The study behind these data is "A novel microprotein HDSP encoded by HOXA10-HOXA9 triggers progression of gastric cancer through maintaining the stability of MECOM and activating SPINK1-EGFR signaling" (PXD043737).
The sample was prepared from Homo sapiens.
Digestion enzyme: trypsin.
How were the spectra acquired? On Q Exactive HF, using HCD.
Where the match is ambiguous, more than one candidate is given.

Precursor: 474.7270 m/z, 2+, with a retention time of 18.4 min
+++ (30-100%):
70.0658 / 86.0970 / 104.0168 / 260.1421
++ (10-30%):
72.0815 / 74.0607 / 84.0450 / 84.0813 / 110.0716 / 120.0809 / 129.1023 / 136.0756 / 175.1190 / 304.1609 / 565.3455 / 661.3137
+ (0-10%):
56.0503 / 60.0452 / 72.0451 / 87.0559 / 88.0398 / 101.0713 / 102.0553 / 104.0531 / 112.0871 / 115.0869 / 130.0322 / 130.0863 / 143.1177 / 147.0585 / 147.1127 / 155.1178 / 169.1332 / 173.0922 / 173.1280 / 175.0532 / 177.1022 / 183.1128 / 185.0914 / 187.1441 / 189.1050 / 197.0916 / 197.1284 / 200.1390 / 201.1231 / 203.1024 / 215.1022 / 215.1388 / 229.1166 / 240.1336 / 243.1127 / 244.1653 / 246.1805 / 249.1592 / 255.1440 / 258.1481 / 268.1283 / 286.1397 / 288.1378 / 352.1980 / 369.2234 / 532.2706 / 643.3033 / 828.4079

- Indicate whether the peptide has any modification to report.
  The answer is yes: propionamide on C1.

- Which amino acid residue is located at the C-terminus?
  Arginine, i.e. R.

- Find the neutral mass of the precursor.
  947.439 Da, found by subtracting 1.00728 from the m/z and multiplying the difference by 2.

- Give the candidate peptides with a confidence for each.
  C[Propionamide]IELDER
Confidence in the match: 0.95

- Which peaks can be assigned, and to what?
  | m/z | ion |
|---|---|
| 84.05 | immonium E-H2O |
| 86.10 | immonium L/I |
| 88.04 | immonium D |
| 102.06 | immonium E |
| 112.09 | immonium R-NH3 |
| 147.06 | a1 |
| 175.12 | y1 |
| 260.14 | a2 |
| 288.14 | b2 |
| 304.16 | y2 |
| 532.27 | y4 |
| 643.30 | y5-H2O |
| 661.31 | y5 |

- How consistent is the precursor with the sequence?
  Calculated m/z 474.7264 implies an error of +1.3 ppm.

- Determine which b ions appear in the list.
  b2.

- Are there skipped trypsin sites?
  No, none.

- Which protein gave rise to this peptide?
  COP9 signalosome complex subunit 3 (COPS3, Q9UNS2), residues 383 to 389.